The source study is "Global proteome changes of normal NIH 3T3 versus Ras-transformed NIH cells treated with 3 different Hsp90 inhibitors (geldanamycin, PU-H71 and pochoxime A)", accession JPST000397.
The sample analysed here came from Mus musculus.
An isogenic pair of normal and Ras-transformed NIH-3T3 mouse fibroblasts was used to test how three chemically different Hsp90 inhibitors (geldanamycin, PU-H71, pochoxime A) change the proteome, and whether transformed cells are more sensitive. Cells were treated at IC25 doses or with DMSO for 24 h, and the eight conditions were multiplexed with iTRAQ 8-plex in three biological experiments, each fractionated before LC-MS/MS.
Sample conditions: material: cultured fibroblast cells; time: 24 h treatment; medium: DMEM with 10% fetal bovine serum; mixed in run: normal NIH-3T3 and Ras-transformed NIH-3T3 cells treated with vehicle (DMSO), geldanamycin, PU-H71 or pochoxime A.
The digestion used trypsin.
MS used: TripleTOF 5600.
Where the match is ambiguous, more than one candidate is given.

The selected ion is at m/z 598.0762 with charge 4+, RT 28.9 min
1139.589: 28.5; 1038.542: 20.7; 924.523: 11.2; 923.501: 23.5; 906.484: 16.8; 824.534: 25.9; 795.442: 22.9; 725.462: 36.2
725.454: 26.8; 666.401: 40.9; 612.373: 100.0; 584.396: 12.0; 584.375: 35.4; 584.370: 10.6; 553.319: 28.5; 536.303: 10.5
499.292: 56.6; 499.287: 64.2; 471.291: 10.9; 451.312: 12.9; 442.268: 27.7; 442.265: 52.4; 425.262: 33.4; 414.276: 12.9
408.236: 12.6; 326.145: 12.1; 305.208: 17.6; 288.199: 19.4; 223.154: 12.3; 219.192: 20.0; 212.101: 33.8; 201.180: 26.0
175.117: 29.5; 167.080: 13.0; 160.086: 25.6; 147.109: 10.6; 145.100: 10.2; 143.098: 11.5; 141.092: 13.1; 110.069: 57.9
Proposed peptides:
* [iTRAQ8plex]-HGLLVPNNTTDQELQHIR, very high, 99%
Modifications: an iTRAQ 8-plex tag on the N-terminus
Formula: C96[13C]7H169N32[15N]O32
Calculated monoisotopic mass: 2388.2817 Da
Precursor mass error: -2.5 ppm
Intensity explained: 67%
Backbone bonds with an ion: 14 of 17
Protein: Eukaryotic translation initiation factor 6 (Eif6, O55135)
Organism: Mus musculus
Neutral mass: 2388.276 Da
Residues whose order the peaks leave open: P6-T9
Peak identities: 110.069 H immonium, 175.117 y1, 212.101 internal-PN, 288.199 y2, 326.145 internal-PNN, 408.236 y3-NH3, 414.276 a1, 425.262 y3, 442.268 b1, 471.291 a2, 499.292 b2, 536.303 y4-NH3, 553.319 y4, 584.375 a3, 612.373 b3, 666.401 y5, 725.462 b4, 795.442 y6, 824.534 b5, 906.484 y7-NH3, 923.501 y7, 1038.542 y8, 1139.589 y9